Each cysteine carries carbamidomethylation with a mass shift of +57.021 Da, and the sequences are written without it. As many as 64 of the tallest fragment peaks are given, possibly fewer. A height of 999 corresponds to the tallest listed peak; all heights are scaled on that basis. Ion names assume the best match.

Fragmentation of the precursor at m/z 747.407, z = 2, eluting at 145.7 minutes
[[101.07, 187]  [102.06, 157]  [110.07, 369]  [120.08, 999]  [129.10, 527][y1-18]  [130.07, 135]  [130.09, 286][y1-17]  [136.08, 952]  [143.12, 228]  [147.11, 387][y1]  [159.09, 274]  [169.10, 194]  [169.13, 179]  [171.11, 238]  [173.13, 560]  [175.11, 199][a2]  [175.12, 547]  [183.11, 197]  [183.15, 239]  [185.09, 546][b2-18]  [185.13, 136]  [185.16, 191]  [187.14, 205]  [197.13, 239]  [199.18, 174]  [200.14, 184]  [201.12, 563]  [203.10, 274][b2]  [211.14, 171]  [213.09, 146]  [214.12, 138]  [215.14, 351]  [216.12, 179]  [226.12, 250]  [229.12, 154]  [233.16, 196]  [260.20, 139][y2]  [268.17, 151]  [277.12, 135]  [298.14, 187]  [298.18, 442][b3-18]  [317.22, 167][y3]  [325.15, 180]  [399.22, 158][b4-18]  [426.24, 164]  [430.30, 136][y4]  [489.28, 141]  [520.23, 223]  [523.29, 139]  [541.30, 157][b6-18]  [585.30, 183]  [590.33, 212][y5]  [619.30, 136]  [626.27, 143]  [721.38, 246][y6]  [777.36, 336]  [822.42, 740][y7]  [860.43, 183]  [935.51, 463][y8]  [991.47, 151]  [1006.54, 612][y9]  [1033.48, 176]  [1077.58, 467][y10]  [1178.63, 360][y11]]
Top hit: TTLTAAITMCLGLK
Estimated probability: 0.99
Could also be: none
Modifications: only the fixed ones
Bond coverage: 12 of 13
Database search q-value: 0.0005
Precursor neutral mass: 1492.799 Da
Order not shown by the fragments: none

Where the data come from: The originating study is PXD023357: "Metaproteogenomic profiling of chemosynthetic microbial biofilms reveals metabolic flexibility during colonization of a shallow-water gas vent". Digestion protease: trypsin.